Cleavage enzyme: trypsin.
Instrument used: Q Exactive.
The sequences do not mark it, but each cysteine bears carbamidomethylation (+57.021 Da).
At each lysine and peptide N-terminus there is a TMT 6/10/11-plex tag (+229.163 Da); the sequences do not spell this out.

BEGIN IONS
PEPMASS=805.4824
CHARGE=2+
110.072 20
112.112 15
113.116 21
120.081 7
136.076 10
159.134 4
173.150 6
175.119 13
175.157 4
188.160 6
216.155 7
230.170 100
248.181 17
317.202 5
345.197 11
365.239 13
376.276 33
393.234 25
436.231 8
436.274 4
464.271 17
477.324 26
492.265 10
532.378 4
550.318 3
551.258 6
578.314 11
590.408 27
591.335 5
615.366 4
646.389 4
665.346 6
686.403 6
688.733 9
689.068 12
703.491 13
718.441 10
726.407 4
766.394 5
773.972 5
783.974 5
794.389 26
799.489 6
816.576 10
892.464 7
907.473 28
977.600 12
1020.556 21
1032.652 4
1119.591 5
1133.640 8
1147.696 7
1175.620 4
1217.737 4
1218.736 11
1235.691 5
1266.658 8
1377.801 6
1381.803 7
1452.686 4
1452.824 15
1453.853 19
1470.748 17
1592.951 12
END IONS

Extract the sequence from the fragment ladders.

With a charge of 2+, the precursor at m/z 805.4824 amounts to 1608.950 Da as a neutral molecule.

y series read C-terminus first; origin at water plus a proton (19.018):
y1 376.276: +357.258 = K(+229.16)
y2 477.324: +101.048 = T
y3 590.408: +113.084 = L/I
y4 703.491: +113.083 = L/I
y5 816.576: +113.085 = L/I
y7 1032.652: +216.076 = a gap, perhaps D + T, or E + S
y9 1217.737: +185.085 = a gap, perhaps A + N, or G + Q
Whole peptide (MH+) minus the last y ion: 392.22 = Y with the terminal +229.16

b series, reading in from the N-terminus, initial value a proton (1.007):
b1 393.234: +392.227 = Y with the terminal +229.16
b2 464.271: +71.037 = A
b3 578.314: +114.043 = N
b4 665.346: +87.032 = S
b5 794.389: +129.043 = E
b6 907.473: +113.084 = L/I
b7 1020.556: +113.083 = L/I
b8 1133.640: +113.084 = L/I
(MH+ - H2O) less the final b ion: 458.31 = a gap, perhaps K(+229.16) + T

Spectrum assigned to YANSELILTK (calc. 1608.949 Da). The ladders do not distinguish L from I.

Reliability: 0.99
Ion assignments: 376.276 y1, 477.324 y2, 590.408 y3, 703.491 y4, 816.576 y5, 1032.652 y7, 1217.737 y9, 393.234 b1, 464.271 b2, 578.314 b3, 665.346 b4, 794.389 b5, 907.473 b6, 1020.556 b7, 1133.640 b8, 365.239 a1, 436.274 a2, 550.318 a3, 766.394 a5, 136.076 imm. Y, 230.170 cleaved tag